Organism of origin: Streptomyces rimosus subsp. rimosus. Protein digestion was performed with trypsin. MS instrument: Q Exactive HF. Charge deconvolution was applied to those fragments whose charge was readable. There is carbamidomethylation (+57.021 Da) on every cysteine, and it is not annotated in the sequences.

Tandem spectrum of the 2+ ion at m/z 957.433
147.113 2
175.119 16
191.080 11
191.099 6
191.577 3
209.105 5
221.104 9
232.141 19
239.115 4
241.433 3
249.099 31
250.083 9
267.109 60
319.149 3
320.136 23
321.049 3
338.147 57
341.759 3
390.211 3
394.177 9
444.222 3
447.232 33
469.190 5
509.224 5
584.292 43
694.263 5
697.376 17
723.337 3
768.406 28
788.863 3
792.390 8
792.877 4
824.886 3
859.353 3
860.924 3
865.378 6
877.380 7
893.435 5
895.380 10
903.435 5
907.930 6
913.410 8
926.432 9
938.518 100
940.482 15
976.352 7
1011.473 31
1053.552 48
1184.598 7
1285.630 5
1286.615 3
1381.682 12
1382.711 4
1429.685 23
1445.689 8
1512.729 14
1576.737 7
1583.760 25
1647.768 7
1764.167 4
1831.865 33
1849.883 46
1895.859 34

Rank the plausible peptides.
* EHAM(ox)GSTMN(deam)GIALHGNTR (0.90)
* EHAMGSTM(ox)N(deam)GIALHGNTR (0.10)

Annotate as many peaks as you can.
y(1) at 175.119, int(HA) at 209.105, a(2) at 239.115, b(2)-H2O at 249.099, b(2) at 267.109, b(3)-H2O at 320.136, b(3) at 338.147, y(3) at 390.211, y(4) at 447.232, y(5) at 584.292, y(6) at 697.376, y(7) at 768.406, y(15)(2+) at 788.863, y(9) at 938.518, b(9) at 976.352, y(10) at 1053.552, y(11) at 1184.598, y(12) at 1285.630, y(14) at 1429.685, y(15)-CH4SO at 1512.729, y(15) at 1576.737, y(16)-CH4SO at 1583.760, y(16) at 1647.768

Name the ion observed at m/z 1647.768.
The m/z 1647.768 peak is y(16), meaning the last 16 residues (AMGSTMNGIALHGNTR), charge 1+.

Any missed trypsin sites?
Zero.

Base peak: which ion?
Peak at m/z 938.518, assigned y(9): the last 9 residues (GIALHGNTR), charge 1+.